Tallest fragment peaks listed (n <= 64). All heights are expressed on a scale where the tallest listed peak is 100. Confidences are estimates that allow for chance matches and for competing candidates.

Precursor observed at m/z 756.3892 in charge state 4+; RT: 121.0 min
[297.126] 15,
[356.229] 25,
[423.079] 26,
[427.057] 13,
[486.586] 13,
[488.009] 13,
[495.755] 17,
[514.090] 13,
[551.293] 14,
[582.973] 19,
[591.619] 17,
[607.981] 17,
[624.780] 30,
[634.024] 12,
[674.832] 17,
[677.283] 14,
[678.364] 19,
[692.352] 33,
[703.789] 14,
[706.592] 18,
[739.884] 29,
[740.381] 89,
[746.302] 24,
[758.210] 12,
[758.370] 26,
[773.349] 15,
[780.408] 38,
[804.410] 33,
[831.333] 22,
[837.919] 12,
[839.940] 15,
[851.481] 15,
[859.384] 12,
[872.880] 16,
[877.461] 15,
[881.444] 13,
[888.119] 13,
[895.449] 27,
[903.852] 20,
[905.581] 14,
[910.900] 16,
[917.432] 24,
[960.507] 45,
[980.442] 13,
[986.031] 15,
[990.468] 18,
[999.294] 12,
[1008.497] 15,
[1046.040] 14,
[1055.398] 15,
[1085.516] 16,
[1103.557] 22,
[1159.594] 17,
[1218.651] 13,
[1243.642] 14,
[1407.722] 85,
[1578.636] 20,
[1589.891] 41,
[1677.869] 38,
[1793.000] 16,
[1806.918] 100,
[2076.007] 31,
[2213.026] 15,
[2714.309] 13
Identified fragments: 780.408 -> y6, 895.449 -> y7 +D, 1407.722 -> y13, 739.884 -> y14++ +A, 1677.869 -> y16 +AQ, 1806.918 -> y17 +E, 960.507 -> y18++ +L, 678.364 -> y19+++ +L, 990.468 -> b9, 1103.557 -> b10 +L, 495.755 -> y8-H2O++, 677.283 -> int PESTVM[+31.9898]
Leading candidate: LISPESTVM[+31.9898]LLEAQAATGGIIDPHRNEK
Confidence: 35%
Runners-up: none found
Observed mass: 3021.528 Da

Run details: Species sampled: Homo sapiens. The sample: material: esophageal biopsy. The peptides come from proteins digested with trypsin. The spectra were recorded on timsTOF Pro 2.